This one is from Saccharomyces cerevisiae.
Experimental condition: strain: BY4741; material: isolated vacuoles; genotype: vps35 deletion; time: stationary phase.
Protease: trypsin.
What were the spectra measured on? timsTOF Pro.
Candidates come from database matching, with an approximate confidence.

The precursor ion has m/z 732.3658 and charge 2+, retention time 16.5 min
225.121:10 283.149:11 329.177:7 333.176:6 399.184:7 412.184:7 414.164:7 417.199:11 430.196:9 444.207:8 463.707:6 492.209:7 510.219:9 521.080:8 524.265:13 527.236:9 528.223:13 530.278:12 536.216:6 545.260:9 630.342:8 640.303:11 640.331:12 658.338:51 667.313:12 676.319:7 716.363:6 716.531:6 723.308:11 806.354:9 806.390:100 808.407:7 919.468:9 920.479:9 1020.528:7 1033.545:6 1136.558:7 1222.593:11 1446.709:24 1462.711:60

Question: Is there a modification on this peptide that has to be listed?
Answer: No modification to report.

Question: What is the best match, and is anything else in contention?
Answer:
1. LQSDTLPNAYWR [99%]

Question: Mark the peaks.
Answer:
524.265	y3
806.390	y6
919.468	y7
1020.528	y8
1222.593	y10
329.177	b3
444.207	b4
545.260	b5
658.338	b6
667.313	y11-NH3++
225.121	b2-NH3
527.236	b5-H2O
528.223	b5-NH3
640.331	b6-H2O
630.342	a6
417.199	int. SDTL
920.479	y7 13C

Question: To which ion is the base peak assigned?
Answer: Ion y6 is the peak at m/z 806.390: the last 6 residues (PNAYWR), charge 1+.

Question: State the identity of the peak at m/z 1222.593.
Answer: The peak at m/z 1222.593 comes from y10, that is, the last 10 residues (SDTLPNAYWR), charge 1+.